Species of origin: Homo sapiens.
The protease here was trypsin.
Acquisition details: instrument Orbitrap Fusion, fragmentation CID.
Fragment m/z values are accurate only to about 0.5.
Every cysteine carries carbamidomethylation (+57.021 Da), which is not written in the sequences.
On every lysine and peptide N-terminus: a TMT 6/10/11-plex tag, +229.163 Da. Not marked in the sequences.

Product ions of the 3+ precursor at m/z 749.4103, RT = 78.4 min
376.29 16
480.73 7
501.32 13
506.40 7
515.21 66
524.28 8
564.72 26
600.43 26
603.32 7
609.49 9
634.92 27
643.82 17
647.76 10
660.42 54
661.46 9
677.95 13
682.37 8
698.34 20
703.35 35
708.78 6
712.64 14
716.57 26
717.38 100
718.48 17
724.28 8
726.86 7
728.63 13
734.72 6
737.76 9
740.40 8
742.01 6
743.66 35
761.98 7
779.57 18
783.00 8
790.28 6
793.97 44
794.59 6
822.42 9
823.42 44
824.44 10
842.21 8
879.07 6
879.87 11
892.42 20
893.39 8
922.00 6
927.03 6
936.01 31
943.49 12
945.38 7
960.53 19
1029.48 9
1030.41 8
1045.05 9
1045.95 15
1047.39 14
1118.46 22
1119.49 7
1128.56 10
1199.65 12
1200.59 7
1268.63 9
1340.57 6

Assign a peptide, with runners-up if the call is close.
MGYTPLHVASHYGNIK, probability 99%

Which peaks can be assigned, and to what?
376.29,y1 +K
603.32,y3 +NI
660.42,y4 +G
823.42,y5 +Y
960.53,y6 +H
480.73,y6++
524.28,y7++ +S
1118.46,y8 +A
609.49,y9++ +V
677.95,y10++ +H
734.72,y11++ +L
783.00,y12++ +P
682.37,b4
892.42,b6 +PL
1029.48,b7 +H
515.21,b7++
1128.56,b8 +V
564.72,b8++
1199.65,b9 +A
643.82,b10++ +S
712.64,b11++ +H
793.97,b12++ +Y
822.42,b13++ +G
879.87,b14++ +N
936.01,b15++ +I
1268.63,b10-H2O
634.92,b10-H2O++
703.35,b11-H2O++
927.03,b15-H2O++
600.43,b9++ or y9-H2O++
943.49,y15++ or y6-NH3
743.66,prec-H2O+++
661.46,y4 isotope
824.44,y5 isotope
893.39,b6 isotope
1119.49,y8 isotope

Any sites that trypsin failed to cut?
Zero.

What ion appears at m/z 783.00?
The signal at m/z 783.00 is annotated y12++: the last 12 residues (PLHVASHYGNIK), charge 2+.